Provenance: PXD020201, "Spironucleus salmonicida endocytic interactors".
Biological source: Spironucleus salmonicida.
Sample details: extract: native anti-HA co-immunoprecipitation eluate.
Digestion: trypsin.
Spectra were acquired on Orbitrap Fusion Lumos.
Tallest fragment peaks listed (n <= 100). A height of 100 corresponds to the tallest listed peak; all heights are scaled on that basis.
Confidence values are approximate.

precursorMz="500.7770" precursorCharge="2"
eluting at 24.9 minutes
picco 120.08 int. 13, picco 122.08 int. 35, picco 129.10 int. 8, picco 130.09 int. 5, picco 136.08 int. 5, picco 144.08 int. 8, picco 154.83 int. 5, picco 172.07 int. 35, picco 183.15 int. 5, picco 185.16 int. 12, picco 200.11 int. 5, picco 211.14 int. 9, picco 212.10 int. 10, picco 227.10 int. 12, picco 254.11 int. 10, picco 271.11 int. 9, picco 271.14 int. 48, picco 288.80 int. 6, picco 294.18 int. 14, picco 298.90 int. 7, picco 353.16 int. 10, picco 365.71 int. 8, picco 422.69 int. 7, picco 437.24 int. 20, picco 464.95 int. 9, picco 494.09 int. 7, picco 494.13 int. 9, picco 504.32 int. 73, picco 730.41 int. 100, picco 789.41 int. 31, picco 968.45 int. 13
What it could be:
#1 NGVPEPIFK	98%
Modified residues: none; Formula: C47H73N11O13; Calculated mass: 999.5389 Da; Mass error: +0.5 ppm; Matched intensity: 67%; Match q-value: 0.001; From protein: Uncharacterized protein (SS50377_10920, V6M626); Location: 59-67
Identified fragments: 120.08 -> F immonium; 129.10 -> y1-H2O; 130.09 -> y1-NH3; 144.08 -> a2; 172.07 -> b2; 183.15 -> internal PI-CO; 211.14 -> internal PI; 227.10 -> internal PE; 254.11 -> b3-NH3; 271.14 -> b3; 294.18 -> y2; 365.71 -> y6++; 437.24 -> internal PEPI; 504.32 -> y4; 730.41 -> y6